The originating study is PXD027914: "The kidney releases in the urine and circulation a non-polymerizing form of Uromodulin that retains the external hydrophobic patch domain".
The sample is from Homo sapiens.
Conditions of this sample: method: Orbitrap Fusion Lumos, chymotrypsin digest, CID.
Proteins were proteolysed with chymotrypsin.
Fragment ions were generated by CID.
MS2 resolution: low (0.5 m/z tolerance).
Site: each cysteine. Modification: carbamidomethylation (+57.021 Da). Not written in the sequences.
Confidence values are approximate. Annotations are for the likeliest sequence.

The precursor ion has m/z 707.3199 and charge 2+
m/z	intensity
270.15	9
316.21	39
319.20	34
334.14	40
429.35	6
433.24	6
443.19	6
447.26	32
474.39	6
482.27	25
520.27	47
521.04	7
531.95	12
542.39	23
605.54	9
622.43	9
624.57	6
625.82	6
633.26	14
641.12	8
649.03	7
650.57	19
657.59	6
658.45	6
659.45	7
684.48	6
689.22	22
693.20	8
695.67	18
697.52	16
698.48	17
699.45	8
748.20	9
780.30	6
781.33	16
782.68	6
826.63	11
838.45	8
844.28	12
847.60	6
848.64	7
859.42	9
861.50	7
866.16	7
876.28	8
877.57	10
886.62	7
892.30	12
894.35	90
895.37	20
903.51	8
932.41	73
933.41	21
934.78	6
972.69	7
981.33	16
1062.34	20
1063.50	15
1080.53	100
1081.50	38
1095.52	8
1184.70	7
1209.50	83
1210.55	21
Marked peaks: 319.20 b3, 334.14 y2, 433.24 y3, 482.27 b4, 520.27 y4, 633.26 y5, 698.48 prec-18^2, 781.33 b7, 876.28 b8-18, 894.35 b8, 895.37 b8 iso1, 932.41 y8, 933.41 y8 iso1, 981.33 b9, 1080.53 b10, 1081.50 b10 iso1, 1095.52 y9, 1209.50 b11, 1210.55 b11 iso1
Best match: NGFYPSDISVEW (99%)
PTMs: none
Elemental formula: C66H88N14O21
Backbone bonds with an ion: 7 of 11
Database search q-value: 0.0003
Observed mass: 1412.625 Da
Peptide ends: one end was not made by the enzyme